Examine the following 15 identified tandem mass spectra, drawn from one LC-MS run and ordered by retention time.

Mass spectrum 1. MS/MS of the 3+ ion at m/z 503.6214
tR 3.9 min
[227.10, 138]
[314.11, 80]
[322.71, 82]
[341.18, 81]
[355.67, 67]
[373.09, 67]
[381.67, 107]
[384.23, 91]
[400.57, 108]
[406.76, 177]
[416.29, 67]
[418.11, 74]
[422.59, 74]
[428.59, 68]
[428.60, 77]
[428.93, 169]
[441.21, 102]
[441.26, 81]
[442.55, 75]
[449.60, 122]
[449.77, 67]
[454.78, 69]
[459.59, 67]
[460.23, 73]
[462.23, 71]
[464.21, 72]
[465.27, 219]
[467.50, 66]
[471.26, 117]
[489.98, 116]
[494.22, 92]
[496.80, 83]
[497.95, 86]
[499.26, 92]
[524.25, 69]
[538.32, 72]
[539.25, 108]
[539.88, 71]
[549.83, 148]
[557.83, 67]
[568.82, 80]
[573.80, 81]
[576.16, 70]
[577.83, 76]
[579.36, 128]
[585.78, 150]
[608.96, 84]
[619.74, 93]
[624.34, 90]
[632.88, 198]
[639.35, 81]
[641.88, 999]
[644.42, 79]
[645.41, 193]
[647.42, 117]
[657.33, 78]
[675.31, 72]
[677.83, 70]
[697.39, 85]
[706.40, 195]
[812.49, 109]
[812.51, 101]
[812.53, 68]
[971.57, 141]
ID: PEPSKSAPAPKKGSK
Estimated confidence: probable
Mods: none
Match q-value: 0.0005
Assignments:
b2 227.10
y6++ 322.71
int(KSAP) 384.23
y8++ 406.76
int(PSKSA) 471.26
precursor-NH3+++ 497.95
y11++ 549.83
int(PAPKKG) 579.36
y13-H2O++ 632.88
y13++ 641.88
y6 644.42
y14-H2O++ 697.39
y14++ 706.40
y8 812.49

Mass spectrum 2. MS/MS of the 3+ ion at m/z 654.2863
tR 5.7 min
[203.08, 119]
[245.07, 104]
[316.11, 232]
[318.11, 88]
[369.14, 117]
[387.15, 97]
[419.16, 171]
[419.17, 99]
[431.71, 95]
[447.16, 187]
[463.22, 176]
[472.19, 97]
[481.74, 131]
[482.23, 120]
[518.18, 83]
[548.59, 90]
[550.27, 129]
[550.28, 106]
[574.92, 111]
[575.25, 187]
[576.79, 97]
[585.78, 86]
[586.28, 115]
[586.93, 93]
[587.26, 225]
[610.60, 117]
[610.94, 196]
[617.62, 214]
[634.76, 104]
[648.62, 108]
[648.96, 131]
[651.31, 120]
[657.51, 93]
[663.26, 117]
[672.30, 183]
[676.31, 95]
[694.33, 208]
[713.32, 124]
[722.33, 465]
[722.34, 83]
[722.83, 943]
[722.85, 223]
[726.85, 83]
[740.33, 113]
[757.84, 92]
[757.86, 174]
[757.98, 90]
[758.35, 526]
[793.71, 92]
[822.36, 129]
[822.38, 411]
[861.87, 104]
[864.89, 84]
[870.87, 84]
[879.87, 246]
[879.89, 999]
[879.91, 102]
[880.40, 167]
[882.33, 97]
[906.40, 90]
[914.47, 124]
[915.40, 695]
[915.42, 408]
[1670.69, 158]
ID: MADEAGSEAHREGETRNT
Estimated confidence: probable
Mods: none
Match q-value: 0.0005
Assignments:
b2 203.08
int(ADE) 316.11
b3 318.11
int(ADEA) 387.15
a4 419.16
b4 447.16
y8++ 481.74
b5 518.18
y15+++ 548.59
y9++ 550.27
y10-H2O++ 576.79
y10++ 585.78
y10++ iso1 586.28
y16+++ 586.93
precursor-NH3+++ 648.62
y13-H2O++ 713.32
y13++ 722.33
y14++ 757.84
y15++ 822.38
y16-H2O++ 870.87
y16++ 879.89
y17-H2O++ 906.40
y17++ 915.40

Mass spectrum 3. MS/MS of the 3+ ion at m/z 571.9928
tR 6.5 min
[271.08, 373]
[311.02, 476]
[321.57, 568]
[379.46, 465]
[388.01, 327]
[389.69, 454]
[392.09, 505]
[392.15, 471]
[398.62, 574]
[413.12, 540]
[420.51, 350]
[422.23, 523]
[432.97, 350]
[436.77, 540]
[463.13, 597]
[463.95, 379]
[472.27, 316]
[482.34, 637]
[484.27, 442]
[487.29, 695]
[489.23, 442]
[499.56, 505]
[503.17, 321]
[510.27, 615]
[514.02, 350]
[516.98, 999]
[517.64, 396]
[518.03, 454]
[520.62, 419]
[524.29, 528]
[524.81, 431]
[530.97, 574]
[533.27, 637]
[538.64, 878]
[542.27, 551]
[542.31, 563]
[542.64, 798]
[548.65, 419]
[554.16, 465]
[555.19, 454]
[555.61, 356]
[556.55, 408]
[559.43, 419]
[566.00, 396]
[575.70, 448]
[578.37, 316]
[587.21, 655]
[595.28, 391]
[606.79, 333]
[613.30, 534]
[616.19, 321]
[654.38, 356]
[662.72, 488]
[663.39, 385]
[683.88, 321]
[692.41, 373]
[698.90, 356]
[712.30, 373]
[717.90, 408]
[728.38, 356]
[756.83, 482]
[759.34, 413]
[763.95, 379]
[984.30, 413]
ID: TSTVKKQVTKTYKMA
Estimated confidence: probable
Mods: none
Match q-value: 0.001
Assignments:
b8++ 436.77
b9++ 487.29
y5-H2O 595.28
y5 613.30
y11-H2O++ 654.38
y11++ 663.39

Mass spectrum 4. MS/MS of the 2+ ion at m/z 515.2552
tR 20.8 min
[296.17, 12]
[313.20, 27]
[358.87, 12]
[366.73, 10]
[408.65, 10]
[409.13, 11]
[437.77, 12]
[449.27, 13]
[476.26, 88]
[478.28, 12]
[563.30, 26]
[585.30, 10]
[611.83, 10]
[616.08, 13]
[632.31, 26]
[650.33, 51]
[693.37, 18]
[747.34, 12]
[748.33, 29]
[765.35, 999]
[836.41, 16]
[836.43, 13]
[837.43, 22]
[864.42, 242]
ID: RGVYSSDVF
Estimated confidence: confident
Mods: none
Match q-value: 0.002
Assignments:
b3 313.20
b4 476.26
b5 563.30
b6-H2O 632.31
b6 650.33
b7-H2O 747.34
b7-NH3 748.33
b7 765.35
a8 836.43
b8 864.42

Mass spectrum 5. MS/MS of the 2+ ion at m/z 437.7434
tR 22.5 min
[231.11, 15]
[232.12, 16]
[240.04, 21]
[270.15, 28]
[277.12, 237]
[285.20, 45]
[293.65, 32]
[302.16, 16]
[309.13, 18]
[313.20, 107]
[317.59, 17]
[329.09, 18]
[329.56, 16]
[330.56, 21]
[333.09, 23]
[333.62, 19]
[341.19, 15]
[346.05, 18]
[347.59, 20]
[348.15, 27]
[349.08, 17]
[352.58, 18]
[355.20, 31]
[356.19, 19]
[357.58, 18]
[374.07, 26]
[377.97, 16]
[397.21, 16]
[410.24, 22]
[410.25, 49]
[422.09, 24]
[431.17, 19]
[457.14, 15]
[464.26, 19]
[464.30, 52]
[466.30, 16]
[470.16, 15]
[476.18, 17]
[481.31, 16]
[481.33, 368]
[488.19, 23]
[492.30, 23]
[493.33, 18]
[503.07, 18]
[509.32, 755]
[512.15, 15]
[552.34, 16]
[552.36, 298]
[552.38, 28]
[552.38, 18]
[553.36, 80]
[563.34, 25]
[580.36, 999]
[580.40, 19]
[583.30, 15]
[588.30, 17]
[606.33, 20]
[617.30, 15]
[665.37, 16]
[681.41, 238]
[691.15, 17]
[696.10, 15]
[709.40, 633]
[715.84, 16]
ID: RGVPVAEF
Estimated confidence: probable
Mods: none
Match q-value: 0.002
Assignments:
y2-H2O 277.12
a3 285.20
b3 313.20
y3-H2O 348.15
b7++ 355.20
int(PVAE) 397.21
b4 410.25
a5 481.33
b5-NH3 492.30
b5 509.32
a6 552.36
b6-NH3 563.34
b6 580.36
a7 681.41
b7 709.40

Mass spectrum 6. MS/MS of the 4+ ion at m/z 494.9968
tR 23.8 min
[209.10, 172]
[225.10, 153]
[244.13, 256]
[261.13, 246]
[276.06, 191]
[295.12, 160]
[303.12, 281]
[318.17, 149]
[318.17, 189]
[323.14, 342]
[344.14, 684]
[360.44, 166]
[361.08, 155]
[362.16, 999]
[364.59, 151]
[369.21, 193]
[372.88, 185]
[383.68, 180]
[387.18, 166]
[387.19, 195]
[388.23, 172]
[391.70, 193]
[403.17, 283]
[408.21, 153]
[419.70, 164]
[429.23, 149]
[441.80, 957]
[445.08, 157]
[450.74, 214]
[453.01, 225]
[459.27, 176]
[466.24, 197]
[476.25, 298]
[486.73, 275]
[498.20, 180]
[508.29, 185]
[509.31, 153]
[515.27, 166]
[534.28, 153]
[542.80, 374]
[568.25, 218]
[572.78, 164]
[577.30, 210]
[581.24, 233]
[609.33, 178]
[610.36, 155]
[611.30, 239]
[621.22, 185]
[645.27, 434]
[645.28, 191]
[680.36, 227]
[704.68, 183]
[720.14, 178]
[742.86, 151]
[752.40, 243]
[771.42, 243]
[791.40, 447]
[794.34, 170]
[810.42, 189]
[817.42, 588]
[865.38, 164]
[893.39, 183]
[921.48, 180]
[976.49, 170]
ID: SHHPADFTPAVHASLDKF
Estimated confidence: probable
Mods: none
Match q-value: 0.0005
Assignments:
b2 225.10
b6++ 323.14
b3-H2O 344.14
b3 362.16
int(TPAV) 369.21
int(ASLD) 387.19
b9-H2O++ 486.73
y10-NH3++ 534.28
y10++ 542.80
y5 609.33
b6 645.28
y6 680.36
y7 817.42
b8 893.39

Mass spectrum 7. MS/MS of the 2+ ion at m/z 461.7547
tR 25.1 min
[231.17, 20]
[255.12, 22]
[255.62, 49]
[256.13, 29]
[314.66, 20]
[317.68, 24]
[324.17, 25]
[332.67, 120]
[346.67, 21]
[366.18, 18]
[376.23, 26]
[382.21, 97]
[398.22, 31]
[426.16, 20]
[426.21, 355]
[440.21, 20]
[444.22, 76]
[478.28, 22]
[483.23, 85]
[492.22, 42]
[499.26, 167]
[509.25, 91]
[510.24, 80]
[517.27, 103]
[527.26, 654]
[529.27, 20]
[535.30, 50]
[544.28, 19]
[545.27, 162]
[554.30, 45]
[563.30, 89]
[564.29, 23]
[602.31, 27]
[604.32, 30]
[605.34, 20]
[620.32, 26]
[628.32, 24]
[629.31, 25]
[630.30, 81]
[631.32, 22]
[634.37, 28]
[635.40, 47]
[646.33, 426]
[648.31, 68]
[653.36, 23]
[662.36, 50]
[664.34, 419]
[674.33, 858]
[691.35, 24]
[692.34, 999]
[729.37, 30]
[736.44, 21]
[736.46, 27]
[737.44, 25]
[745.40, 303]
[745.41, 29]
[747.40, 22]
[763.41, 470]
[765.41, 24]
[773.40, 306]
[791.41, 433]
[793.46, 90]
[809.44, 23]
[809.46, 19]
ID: EGTRTFVL
Estimated confidence: confident
Mods: none
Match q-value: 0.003
Assignments:
y2 231.17
b6++ 346.67
b4-H2O 426.21
b4 444.22
a5 517.27
b5-H2O 527.26
b5 545.27
y5 635.40
a6 664.34
b6-H2O 674.33
b6 692.34
y6 736.44
a7 763.41
b7-H2O 773.40
b7 791.41
y7 793.46

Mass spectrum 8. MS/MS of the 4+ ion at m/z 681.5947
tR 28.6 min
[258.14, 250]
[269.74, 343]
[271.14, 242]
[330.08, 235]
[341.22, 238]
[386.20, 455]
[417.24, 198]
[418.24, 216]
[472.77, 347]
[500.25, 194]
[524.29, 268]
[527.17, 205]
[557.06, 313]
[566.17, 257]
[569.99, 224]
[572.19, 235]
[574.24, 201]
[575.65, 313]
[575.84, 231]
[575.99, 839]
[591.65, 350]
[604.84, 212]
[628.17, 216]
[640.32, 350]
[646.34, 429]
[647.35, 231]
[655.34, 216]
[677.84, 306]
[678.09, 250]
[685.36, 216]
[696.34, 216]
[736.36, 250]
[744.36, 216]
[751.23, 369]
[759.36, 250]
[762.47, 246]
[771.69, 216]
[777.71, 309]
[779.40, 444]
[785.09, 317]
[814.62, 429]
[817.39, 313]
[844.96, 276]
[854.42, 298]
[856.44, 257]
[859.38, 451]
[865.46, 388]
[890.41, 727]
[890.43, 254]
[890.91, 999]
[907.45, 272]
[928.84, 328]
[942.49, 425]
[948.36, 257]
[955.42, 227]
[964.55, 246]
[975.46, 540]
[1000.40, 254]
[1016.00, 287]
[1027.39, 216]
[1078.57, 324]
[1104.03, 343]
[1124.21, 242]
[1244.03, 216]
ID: [Gln->pyro-Glu]-QDSGEVREDLRLPEGDLGKEIEQK
Estimated confidence: probable
Mods: cyclisation to pyroglutamate on the N-terminus
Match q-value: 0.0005
Assignments:
y2-NH3 258.14
y3-H2O 386.20
y8++ 472.77
y15+++ 575.65
y5 646.34
b20+++ 736.36
y20+++ 785.09
b16++ 890.41
b16++ iso1 890.91
b18++ 975.46
b20++ 1104.03

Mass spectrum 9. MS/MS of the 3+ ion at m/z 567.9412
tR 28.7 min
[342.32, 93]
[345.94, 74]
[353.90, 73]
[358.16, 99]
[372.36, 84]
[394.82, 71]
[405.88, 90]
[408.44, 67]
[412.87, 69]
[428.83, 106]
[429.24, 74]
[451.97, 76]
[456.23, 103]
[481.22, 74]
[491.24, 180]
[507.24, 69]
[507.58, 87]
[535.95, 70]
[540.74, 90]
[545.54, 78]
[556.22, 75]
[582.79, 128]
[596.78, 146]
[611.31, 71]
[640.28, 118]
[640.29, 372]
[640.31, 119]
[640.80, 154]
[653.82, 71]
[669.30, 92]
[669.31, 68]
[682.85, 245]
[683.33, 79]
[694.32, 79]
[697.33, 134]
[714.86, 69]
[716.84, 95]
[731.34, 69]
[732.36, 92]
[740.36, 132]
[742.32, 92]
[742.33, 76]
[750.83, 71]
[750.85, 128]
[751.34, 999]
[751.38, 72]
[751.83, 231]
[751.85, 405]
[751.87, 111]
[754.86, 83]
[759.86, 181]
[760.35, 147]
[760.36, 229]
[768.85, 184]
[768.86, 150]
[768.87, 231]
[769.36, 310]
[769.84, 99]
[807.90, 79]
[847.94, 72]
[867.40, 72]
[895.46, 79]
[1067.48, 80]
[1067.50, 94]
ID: SLDELSERHPDLSGF
Estimated confidence: confident
Mods: none
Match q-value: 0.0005
Assignments:
y8-NH3++ 456.23
b10++ 582.79
b11++ 640.31
b11++ iso1 640.80
b13++ 740.36
y13-H2O++ 742.33
y13++ 751.34
b14-H2O++ 759.86
b14-NH3++ 760.35
b14-H2O++ iso1 760.36
b14++ 768.87
y14++ 807.90
b9 1067.50

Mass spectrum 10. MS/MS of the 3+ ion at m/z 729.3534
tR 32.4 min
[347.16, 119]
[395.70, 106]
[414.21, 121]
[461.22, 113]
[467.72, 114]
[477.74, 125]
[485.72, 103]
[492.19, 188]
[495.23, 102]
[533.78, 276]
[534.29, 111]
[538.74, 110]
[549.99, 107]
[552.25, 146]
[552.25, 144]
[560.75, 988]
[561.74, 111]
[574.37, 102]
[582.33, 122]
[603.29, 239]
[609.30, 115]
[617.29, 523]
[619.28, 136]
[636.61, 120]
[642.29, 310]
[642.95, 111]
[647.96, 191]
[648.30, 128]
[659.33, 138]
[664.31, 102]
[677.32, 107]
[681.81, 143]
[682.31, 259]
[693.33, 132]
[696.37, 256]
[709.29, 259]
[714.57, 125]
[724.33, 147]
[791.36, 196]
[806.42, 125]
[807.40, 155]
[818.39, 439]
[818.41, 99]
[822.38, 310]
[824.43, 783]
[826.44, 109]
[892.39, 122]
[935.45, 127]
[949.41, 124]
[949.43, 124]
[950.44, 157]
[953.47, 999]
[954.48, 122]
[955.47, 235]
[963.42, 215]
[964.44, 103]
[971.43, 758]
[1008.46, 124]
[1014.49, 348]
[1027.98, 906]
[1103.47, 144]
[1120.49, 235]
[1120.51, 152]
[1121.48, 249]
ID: GTSDTKDLMGNIEQNEHAII
Estimated confidence: confident
Mods: none
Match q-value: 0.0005
Assignments:
y9++ 533.78
b11++ 560.75
y5 582.33
b12++ 617.29
b13++ 681.81
y6 696.37
y7-H2O 806.42
y7-NH3 807.40
b8 818.39
y7 824.43
y8-H2O 935.45
b9 949.43
y8 953.47
b18++ 971.43
y18++ 1014.49
b19++ 1027.98
b11-NH3 1103.47
b11 1120.49
b11 iso1 1121.48

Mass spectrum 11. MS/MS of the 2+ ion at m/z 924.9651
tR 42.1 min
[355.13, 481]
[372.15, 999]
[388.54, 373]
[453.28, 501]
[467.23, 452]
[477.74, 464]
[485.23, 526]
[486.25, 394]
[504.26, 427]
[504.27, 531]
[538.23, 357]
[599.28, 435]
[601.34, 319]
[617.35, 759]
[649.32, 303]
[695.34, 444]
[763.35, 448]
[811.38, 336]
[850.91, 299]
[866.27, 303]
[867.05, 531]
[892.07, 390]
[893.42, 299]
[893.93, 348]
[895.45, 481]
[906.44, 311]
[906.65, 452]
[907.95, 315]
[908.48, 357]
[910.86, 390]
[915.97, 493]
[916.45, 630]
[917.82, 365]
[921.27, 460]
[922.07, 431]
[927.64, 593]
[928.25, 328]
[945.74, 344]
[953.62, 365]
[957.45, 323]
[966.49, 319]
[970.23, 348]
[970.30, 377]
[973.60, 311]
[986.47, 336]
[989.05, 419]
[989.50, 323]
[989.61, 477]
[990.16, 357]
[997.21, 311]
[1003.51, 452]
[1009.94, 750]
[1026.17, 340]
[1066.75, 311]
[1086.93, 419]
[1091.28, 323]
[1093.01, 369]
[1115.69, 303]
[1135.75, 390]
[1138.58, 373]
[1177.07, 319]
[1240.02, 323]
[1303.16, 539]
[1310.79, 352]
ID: QDQINIGNAMFIEKDL
Estimated confidence: probable
Mods: none
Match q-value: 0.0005
Assignments:
b3-NH3 355.13
b3 372.15
b4 485.23
y4-H2O 486.25
y4 504.26
b5 599.28
y5 617.35
b6-NH3 695.34
y7 895.45
precursor-NH3++ 916.45
y8 966.49

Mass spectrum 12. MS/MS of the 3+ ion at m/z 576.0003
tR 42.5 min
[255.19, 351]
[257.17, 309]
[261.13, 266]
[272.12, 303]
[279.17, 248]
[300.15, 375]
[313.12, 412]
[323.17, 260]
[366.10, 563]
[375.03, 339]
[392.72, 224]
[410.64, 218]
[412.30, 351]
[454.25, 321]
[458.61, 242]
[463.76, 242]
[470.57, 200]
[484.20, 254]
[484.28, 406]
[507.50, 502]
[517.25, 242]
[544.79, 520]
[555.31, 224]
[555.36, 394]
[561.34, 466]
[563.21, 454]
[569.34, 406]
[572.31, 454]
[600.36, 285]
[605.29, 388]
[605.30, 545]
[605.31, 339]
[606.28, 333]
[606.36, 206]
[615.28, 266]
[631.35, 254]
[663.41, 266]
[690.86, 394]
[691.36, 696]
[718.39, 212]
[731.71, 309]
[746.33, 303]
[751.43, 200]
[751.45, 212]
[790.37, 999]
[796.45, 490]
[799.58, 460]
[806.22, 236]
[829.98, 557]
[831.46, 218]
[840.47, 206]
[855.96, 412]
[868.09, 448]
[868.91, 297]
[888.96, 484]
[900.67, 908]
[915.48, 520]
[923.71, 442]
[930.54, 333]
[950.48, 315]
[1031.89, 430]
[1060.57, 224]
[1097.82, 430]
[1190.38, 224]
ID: VEAAIALQVLISNQEK
Estimated confidence: probable
Mods: none
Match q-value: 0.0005
Assignments:
b3 300.15
b5 484.28
b6 555.31
y5 605.29
b8 796.45
y7 831.46
y8 930.54

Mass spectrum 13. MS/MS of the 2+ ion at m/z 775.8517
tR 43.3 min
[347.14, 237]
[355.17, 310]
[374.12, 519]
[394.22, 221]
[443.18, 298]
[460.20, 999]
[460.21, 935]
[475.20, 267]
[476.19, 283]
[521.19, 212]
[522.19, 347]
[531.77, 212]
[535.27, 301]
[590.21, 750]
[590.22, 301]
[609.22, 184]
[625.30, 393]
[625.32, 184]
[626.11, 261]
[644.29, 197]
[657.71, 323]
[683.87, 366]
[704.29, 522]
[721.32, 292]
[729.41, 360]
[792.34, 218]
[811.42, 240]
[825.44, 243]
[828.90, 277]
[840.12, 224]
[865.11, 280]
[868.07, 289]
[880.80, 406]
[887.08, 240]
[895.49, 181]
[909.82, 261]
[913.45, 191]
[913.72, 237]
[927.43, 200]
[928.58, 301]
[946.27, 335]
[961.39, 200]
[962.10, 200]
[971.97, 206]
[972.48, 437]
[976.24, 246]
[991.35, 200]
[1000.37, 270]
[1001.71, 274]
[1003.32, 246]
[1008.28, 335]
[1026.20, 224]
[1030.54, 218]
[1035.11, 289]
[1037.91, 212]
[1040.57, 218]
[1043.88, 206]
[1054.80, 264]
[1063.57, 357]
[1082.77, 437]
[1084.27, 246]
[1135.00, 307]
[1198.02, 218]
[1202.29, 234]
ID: [Acetyl]-SDEFSLADALPEQS
Estimated confidence: probable
Mods: acetylation on the N-terminus
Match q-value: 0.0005
Assignments:
b3 374.12
y4-NH3 443.18
y4 460.20
b4 521.19
b5-H2O 590.21
b6 721.32
b7 792.34

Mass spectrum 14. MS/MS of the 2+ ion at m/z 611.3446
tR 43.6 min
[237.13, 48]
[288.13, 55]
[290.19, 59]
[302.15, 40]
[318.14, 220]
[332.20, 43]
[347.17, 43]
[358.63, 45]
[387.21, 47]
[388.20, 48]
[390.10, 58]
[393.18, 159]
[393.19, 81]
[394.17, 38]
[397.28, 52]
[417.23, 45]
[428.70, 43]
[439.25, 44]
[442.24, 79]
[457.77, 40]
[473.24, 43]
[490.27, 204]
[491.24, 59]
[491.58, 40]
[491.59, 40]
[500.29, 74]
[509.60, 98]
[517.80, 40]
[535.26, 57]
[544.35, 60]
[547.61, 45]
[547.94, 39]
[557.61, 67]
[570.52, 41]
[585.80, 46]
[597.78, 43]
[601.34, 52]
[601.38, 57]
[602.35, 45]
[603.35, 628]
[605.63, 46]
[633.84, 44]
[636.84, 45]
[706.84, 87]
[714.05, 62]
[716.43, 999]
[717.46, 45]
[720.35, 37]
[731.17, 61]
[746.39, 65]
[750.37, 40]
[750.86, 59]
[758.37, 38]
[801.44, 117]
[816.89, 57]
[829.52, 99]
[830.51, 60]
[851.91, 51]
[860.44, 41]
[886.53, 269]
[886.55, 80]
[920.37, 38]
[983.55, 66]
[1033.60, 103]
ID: TSFGILLDLSR
Estimated confidence: confident
Mods: none
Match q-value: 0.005
Assignments:
b3-H2O 318.14
b4 393.18
int(GILL) 397.28
y4-NH3 473.24
y4 490.27
b6-H2O 601.34
y5 603.35
y6 716.43
y7 829.52
y8 886.53
y9 1033.60

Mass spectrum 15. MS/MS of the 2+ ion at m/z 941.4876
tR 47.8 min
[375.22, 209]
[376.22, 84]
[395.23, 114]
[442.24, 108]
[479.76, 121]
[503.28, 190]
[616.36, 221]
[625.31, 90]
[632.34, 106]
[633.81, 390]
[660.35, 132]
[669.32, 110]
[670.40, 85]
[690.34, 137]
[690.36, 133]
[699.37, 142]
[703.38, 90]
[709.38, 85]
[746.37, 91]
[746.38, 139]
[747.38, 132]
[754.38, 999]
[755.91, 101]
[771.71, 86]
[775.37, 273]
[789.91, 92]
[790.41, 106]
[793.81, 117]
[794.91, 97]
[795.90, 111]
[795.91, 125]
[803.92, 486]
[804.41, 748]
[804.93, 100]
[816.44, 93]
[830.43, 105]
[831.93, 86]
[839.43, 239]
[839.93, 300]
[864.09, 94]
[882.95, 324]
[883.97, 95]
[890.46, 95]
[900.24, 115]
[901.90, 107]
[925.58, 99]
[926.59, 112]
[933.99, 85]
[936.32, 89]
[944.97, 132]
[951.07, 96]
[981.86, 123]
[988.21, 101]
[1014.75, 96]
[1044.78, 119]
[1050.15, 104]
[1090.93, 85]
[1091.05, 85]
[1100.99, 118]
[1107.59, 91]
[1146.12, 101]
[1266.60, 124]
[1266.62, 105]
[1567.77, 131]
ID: SPTRFADSLSGFLQVASV
Estimated confidence: confident
Mods: none
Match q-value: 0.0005
Assignments:
y4 375.22
b4 442.24
y5 503.28
y6 616.36
b12++ 633.81
b6 660.35
b13++ 690.34
a7 747.38
b14++ 754.38
b7 775.37
y15-H2O++ 789.91
y15-NH3++ 790.41
b15-H2O++ 794.91
b15++ 803.92
b15++ iso1 804.41
b16-H2O++ 830.43
b16++ 839.43
b16++ iso1 839.93
b17++ 882.95
y9-NH3 890.46
y11 1107.59
b12 1266.62

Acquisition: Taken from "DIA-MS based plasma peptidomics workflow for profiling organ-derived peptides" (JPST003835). Sampled organism(s): Mus musculus. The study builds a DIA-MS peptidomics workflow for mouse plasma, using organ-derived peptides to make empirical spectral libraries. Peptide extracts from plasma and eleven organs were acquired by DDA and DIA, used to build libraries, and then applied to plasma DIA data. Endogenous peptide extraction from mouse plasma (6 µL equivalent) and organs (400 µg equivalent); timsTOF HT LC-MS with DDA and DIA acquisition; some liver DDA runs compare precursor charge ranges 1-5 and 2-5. Sample conditions: material: plasma; extract: endogenous peptide extract. Enzyme: none (no digestion step). MS instrument: timsTOF HT.